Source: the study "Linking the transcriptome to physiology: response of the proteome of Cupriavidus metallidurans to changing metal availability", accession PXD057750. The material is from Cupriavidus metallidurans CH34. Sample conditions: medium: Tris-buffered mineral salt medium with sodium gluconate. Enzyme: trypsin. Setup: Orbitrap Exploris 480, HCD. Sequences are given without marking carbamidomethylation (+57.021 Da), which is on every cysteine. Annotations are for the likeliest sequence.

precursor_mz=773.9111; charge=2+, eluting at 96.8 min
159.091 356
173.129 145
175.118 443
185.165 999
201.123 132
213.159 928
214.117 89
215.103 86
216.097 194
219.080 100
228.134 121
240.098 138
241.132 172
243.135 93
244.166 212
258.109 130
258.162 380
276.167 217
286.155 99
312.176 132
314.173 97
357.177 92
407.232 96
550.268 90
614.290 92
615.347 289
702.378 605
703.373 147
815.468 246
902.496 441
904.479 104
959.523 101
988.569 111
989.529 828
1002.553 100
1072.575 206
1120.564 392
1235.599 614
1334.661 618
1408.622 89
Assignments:
y1	175.118
y2	276.167
y5	615.347
y6	702.378
y7	815.468
y8	902.496
y9	989.529
y10	1120.564
y11	1235.599
y12	1334.661
b2	213.159
a2	185.165
SI-CO internal	173.129
SI internal	201.123
VD internal	215.103
MS internal	219.080
IE internal	243.135
VVD internal	314.173
Possible peptides:
* IVVDMSSISPIETR (0.99)
PTMs: none
Chemical formula: C66H115N17O23S
Theoretical neutral mass: 1545.8072 Da
Precursor error: +0.3 ppm
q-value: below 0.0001
Source protein: Tartronate semialdehyde reductase (garR, Q1LMW1)
Protein positions: 89-102
Order taken from the database: I1-V2, P10-E12